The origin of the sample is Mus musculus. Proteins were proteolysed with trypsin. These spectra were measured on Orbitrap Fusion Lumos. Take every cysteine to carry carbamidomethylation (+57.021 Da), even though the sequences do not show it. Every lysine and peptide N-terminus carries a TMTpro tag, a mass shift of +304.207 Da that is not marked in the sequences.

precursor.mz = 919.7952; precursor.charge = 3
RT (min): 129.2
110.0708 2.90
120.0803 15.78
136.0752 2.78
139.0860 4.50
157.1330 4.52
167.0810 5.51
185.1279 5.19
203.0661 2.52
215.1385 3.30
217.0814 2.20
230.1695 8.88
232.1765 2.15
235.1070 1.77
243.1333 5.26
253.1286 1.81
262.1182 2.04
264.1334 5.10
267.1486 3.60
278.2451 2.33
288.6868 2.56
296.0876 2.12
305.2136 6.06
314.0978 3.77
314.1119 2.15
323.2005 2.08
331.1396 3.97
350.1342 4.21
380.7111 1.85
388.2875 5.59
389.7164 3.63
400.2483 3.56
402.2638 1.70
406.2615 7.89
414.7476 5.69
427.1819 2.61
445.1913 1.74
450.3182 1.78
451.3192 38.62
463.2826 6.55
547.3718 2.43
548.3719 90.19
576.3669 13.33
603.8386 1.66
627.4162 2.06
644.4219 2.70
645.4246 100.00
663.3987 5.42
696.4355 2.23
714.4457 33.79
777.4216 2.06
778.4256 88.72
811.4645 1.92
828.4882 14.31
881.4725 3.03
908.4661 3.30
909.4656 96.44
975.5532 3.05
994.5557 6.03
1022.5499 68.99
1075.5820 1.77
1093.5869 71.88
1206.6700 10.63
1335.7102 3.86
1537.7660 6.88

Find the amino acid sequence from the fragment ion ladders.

The 3+ precursor ion, m/z 919.7952, has neutral mass 2756.364 Da.

y series from the C-terminal end, starting value H2O + H+ (19.018):
y1 451.3192: +432.3014 = K(+304.21)
y2 548.3719: +97.0527 = P
y3 645.4246: +97.0527 = P
Final y -> MH+: 2111.95 = a stretch that the mass alone does not identify

b series, reading in from the N-terminus, initial value a proton (1.007):
b1 406.2615: +405.2542 = T with the terminal +304.21
b2 463.2826: +57.0211 = G
b3 576.3669: +113.0843 = L/I
b4 663.3987: +87.0318 = S
b5 778.4256: +115.0269 = D
b6 909.4656: +131.0400 = M
b7 1022.5499: +113.0843 = L/I
b8 1093.5869: +71.0370 = A
b9 1206.6700: +113.0831 = L/I
b10 1335.7102: +129.0402 = E
b12 1537.7660: +202.0558 = a mass that would fit D + S

Given the precursor mass, the b ion at 1537.7660 and the y ion at 645.4246 break bonds that are 575.19 apart: a stretch that the mass alone does not identify

Sequence with mass gaps: TGLSDMLALE[gap 202.0558][gap 575.19]PPK. Each L may be isoleucine.

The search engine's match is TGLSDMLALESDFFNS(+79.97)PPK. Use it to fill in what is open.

202.0558 = SD (calculated 202.059)
575.19 = FFNS(+79.97) (calculated 575.178)
Total: 2756.363 Da calculated, 2756.364 Da from the precursor.

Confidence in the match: very high, 99%
Ion assignments: Imm-F (120.0803) | int LA-CO (157.1330) | int LA (185.1279) | int SD (203.0661) | int LE-CO (215.1385) | int ES (217.0814) | int LE (243.1333) | int FN (262.1182) | cleaved tag (305.2136) | int SDF (350.1342) | b1 (406.2615) | y5-H3PO4^2 (414.7476) | int LESD (445.1913) | y1 (451.3192) | b2 (463.2826) | y2 (548.3719) | b3 (576.3669) | y3-H2O (627.4162) | y3 (645.4246) | b4 (663.3987) | y4-H3PO4 (714.4457) | b5 (778.4256) | y5-H3PO4 (828.4882) | a6 (881.4725) | b6 (909.4656) | y6-H3PO4 (975.5532) | a7 (994.5557) | b7 (1022.5499) | b8-H2O (1075.5820) | b8 (1093.5869) | b9 (1206.6700) | b10 (1335.7102) | b12 (1537.7660)